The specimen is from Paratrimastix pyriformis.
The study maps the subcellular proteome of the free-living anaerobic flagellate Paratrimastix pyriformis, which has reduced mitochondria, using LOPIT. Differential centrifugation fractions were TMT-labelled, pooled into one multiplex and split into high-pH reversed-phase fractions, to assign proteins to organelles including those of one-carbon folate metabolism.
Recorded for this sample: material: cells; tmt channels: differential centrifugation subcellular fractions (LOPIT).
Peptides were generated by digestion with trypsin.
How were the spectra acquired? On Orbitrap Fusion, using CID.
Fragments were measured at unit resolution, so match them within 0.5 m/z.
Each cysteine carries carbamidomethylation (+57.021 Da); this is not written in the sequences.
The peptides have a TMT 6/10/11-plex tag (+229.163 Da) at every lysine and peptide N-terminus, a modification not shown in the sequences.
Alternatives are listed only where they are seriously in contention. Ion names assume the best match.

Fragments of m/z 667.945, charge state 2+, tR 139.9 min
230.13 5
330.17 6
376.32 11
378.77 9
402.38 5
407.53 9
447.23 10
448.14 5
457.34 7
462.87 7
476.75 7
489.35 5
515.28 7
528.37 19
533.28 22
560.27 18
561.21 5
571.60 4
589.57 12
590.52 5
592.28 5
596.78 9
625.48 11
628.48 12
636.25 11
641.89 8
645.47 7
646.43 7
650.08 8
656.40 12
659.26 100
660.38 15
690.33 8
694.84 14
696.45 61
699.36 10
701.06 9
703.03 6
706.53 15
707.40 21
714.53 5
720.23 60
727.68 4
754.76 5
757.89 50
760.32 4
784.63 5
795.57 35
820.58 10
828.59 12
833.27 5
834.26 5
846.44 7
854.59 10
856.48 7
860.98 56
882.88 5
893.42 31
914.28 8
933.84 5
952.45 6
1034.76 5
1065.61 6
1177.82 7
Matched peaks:
ion	m/z
y1	376.32
y2	489.35
y3	636.25
y4	707.40
y5	820.58
y7	1034.76
b2	402.38
b3	515.28
b4	628.48
b5	699.36
b6	846.44
y4-NH3	690.33
b6-H2O	828.59
precursor-H2O^2	659.26
ID: ATLLAFLK - 99%
Mods: only the fixed ones; Molecular formula: C59[13C]8H113N11[15N]2O14; Calculated mass: 1333.8739 Da; Share of listed intensity explained: 25%; Bond coverage: 7 of 7; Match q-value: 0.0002; Source protein: Sphingolipid transporter (PAPYR_5723, A0ABQ8UJC6); Protein positions: 124-131; Organism: Paratrimastix pyriformis; Stretches of unproven order: none